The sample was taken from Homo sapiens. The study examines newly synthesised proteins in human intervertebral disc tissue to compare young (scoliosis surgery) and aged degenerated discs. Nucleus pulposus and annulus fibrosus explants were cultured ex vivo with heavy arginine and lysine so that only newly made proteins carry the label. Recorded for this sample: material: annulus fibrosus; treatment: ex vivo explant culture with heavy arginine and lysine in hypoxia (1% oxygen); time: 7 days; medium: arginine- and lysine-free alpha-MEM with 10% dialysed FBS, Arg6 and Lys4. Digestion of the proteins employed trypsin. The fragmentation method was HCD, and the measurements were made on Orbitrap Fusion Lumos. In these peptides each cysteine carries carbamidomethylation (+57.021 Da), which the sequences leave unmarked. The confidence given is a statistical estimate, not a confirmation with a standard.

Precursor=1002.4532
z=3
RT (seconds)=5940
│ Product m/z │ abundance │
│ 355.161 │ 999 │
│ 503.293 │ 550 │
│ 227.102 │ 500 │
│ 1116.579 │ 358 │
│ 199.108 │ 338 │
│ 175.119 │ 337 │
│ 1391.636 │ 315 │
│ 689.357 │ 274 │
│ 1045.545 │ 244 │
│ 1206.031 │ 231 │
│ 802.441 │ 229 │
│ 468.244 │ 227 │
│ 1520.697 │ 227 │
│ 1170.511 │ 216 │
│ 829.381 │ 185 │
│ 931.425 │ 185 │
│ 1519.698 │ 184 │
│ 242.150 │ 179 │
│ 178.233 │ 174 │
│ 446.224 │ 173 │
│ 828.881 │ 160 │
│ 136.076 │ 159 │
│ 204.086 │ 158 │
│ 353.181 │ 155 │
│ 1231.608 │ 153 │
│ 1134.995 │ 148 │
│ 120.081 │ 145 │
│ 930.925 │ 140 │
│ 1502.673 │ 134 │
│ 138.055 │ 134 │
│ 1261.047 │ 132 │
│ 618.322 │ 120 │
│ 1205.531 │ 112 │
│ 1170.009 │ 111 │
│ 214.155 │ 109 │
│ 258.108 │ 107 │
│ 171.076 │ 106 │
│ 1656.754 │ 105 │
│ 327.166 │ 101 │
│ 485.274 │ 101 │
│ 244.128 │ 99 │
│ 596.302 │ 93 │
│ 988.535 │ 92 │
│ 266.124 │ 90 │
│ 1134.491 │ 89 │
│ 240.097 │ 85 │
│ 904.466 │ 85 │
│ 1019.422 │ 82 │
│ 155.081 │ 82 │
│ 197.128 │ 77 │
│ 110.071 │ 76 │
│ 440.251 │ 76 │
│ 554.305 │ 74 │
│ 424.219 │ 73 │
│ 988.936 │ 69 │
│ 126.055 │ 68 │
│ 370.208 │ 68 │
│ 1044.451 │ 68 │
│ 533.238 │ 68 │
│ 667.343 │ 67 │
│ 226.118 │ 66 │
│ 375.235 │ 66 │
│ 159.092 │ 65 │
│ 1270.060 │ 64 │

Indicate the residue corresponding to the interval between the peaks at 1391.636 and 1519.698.
The gap comes to 128.062. The residue that fits is glutamine (Q), residue mass 128.059.

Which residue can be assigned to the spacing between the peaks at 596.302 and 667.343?
The gap comes to 71.041. The residue that fits is alanine (A), residue mass 71.037.

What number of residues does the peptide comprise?
It contains 26 residues.

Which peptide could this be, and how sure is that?
PEQLQAAYEDGFHQCDAGWLADQTVR
Reliability: very strong, 99%
Next best: -

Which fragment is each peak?
110.071 immonium H; 120.081 immonium F; 136.076 immonium Y; 159.092 immonium W; 175.119 y(1); 199.108 a(2); 214.155 int QL-CO; 227.102 b(2); 240.097 int EQ-H2O; 242.150 int QL; 258.108 int EQ; 266.124 int HQ; 327.166 a(3); 355.161 b(3); 370.208 int QLQ; 375.235 y(3); 440.251 a(4); 468.244 b(4); 503.293 y(4); 596.302 b(5); 618.322 y(5); 667.343 b(6); 689.357 y(6); 802.441 y(7); 828.881 y(14)^2+; 829.381 y(14)^2+ 13C; 930.925 y(16)^2+; 931.425 y(16)^2+ 13C; 1044.451 y(18)-NH3^2+; 1045.545 y(9); 1116.579 y(10); 1134.491 y(19)^2+; 1134.995 y(19)^2+ 13C; 1170.009 y(20)^2+; 1170.511 y(20)^2+ 13C; 1205.531 y(21)^2+; 1206.031 y(21)^2+ 13C; 1231.608 y(11); 1261.047 y(22)-NH3^2+; 1391.636 y(12); 1502.673 y(13)-NH3; 1519.698 y(13); 1520.697 y(13) 13C; 1656.754 y(14)

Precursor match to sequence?
Theoretical m/z 1002.4543; mass error -1.1 ppm.

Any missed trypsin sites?
Missed cleavages: none.